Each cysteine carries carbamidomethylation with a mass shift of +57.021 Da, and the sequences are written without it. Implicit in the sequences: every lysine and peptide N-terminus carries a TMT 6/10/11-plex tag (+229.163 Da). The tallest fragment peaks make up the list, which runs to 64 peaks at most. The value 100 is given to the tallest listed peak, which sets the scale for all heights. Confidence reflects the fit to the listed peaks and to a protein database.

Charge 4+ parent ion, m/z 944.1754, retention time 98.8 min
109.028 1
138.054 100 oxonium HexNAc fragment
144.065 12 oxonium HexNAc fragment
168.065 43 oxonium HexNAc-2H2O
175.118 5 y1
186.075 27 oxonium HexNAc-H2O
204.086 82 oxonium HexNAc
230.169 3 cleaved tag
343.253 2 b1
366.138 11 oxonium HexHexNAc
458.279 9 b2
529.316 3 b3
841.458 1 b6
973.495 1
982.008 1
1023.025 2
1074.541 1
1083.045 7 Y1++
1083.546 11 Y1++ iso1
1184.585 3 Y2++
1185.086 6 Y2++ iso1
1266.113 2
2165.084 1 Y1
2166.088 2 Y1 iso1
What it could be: {"LDAPTNLQFVNETDR, glycosylated (about 1810 Da of glycan, composition uncertain), taking the precursor as the M+2 isotope peak": "90%"}
Precursor neutral mass: 3772.672 Da

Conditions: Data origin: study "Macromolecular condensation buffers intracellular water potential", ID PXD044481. Sample source (organism): Mus musculus. Sample conditions: material: primary lung fibroblasts; tmt channels: control, hypoosmotic, hyperosmotic, low temperature, high temperature (duplicates) mixed in one run. Digested with trypsin. Acquisition details: instrument Q Exactive, fragmentation HCD.